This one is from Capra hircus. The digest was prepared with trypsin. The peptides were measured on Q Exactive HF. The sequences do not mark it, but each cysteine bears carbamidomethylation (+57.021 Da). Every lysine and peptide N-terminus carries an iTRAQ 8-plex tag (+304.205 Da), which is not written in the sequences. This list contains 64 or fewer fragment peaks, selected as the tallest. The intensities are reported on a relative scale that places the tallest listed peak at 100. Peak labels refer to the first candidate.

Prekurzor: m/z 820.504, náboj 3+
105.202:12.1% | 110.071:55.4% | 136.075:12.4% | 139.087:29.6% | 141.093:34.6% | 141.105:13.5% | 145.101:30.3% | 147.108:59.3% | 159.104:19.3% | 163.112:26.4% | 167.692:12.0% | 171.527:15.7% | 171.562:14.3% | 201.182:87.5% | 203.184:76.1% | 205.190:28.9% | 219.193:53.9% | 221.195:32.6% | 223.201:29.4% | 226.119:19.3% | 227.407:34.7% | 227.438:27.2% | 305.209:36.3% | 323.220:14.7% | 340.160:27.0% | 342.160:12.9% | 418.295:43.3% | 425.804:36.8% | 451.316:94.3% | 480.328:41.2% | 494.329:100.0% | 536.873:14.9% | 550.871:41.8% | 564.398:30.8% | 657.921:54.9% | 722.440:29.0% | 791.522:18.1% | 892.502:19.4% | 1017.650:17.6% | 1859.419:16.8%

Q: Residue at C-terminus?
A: Residue: lysine (K).

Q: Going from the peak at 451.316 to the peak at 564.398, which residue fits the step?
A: Here the gap is 113.082, a match for leucine or isoleucine (L/I) with its residue mass of 113.084.

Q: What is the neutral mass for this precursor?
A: That works out to 2458.490 Da: (m/z − 1.00728) × 3.

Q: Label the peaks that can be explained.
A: y1 (451.32), y2 (564.40), y4 (791.52), b1 (418.30), b2^2+ (425.80), b3^2+ (494.33), b4^2+ (550.87), b6^2+ (657.92), b7^2+ (722.44), int PQN (340.16), imm(H) (110.07), intact tag (305.21)

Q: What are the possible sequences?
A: LKHLVDEPQNLIK (firm)

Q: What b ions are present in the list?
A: b1, b2, b3, b4, b6 and b7.

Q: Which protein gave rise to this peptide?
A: Albumin (ALB, P02769, Bos taurus), residues 400 to 412; the same sequence is also encoded elsewhere (other genes: 2).